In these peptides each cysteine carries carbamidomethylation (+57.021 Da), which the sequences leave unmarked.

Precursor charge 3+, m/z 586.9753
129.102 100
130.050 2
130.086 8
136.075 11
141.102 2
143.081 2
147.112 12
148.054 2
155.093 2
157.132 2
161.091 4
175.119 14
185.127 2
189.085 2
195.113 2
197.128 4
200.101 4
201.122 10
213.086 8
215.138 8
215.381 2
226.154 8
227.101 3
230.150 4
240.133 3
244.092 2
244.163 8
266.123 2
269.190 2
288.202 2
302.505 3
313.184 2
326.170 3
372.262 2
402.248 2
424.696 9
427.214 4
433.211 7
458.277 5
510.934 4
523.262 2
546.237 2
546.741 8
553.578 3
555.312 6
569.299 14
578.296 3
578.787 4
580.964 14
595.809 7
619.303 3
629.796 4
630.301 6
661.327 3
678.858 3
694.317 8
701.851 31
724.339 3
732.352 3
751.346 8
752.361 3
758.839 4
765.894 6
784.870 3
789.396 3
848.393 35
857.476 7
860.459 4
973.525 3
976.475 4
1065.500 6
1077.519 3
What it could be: {"EVKPDITKPCETSVR": "near certain"}
Theoretical neutral mass: 1757.8982 Da | Precursor error: +3.3 ppm | Explained intensity: 35% | Bond coverage: 8 of 14 | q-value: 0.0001 | Protein match: Mitotic spindle assembly checkpoint protein MAD1 (A0A7M7Q9J7) | Location: 197-211 | Species: Nasonia vitripennis | Order not shown by the fragments: E1-V2, P4-D5, C10-V14
Assignments: y1 (175.119) | a2 (201.122) | internal PDI (326.170) | y7++ (424.696) | internal PDIT (427.214) | y13+++ (510.934) | internal PDITK (555.312) | b5 (569.299) | precursor-H2O+++ (580.964) | y10++ (595.809) | y12++ (701.851) | y6 (751.346) | y13++ (765.894) | y7 (848.393) | y8 (976.475) | y9 (1077.519)

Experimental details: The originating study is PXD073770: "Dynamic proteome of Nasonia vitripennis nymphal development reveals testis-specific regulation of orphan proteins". The specimen is from Nasonia vitripennis. The peptides result from digestion with trypsin. Note that the instrument was Q Exactive HF.